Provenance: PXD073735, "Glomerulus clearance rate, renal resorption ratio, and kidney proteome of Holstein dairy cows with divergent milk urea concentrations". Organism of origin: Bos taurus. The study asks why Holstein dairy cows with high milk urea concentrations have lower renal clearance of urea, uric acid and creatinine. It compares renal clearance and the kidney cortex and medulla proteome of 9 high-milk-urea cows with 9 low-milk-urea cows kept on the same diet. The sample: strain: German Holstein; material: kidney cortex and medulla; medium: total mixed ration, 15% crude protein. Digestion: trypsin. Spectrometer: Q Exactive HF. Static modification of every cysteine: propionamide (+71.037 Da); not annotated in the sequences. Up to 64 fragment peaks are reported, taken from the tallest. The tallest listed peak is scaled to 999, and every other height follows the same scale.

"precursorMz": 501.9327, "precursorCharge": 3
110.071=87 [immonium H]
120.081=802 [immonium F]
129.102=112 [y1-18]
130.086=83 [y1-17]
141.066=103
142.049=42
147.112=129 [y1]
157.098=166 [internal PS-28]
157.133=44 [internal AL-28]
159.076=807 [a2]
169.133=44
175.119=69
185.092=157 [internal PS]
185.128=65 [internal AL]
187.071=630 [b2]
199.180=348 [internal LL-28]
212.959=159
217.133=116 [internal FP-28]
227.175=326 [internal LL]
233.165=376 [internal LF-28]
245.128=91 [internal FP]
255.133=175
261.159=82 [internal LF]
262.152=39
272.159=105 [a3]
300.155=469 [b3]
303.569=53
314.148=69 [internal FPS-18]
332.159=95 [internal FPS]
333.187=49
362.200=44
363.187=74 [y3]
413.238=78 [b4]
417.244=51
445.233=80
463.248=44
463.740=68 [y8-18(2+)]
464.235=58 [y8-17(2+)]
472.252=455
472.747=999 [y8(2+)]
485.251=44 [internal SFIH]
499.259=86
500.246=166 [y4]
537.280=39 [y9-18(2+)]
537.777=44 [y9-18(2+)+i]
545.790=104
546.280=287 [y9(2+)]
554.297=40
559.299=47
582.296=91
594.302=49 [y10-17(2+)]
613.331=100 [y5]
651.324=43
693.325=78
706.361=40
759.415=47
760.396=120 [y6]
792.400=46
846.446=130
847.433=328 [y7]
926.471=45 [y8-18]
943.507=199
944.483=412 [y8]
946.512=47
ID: DALLFPSFIHSQ(deam)K [highly likely]
Modifications: deamidation on Q12
Chemical formula: C71H106N16O20
Monoisotopic mass: 1502.7769 Da
Bonds covered: 10 of 12
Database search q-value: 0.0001
Order taken from the database: D1-A2, S11-Q12